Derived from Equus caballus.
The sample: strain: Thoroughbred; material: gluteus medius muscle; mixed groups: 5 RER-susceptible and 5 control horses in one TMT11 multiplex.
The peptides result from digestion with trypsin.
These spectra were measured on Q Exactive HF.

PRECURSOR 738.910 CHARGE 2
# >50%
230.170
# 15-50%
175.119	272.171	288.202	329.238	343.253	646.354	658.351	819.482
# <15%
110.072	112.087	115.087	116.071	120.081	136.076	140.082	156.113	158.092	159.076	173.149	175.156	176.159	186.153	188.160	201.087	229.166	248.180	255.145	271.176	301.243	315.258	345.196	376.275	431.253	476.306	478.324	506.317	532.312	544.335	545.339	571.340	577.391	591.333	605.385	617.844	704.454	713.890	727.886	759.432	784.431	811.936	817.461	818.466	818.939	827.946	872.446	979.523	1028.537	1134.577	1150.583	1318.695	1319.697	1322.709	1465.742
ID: (+229.16)-IYVVDVGTEPR (confidence 99%)
PTMs: a TMT 6/10/11-plex tag on the N-terminus | Chemical formula: C64[13C]4H110N15[15N]O20 | Neutral mass: 1475.805 Da | Order taken from the database: V6-E9
Ions assigned:
imm. R-NH3: 112.087
imm. Y: 136.076
y1-NH3+: 158.092
y1+: 175.119
intact tag: 230.170
y2-NH3+: 255.145
y2+: 272.171
a1+: 315.258
b1+: 343.253
a2+: 478.324
b2+: 506.317
a3+: 577.391
b3+: 605.385
y6+: 658.351
b4+: 704.454
b5+: 819.482
y8+: 872.446
y10+: 1134.577
Probable second peptide in the scan: (+229.16)-VFDK(+229.16)DGNGYISAAELR, 3+, precursor 738.40. Ions: y2+ 288.202, b2+ 476.306, b3+ 591.333, y6+ 646.354, y7+ 759.432, y9+ 979.523, y11+ 1150.583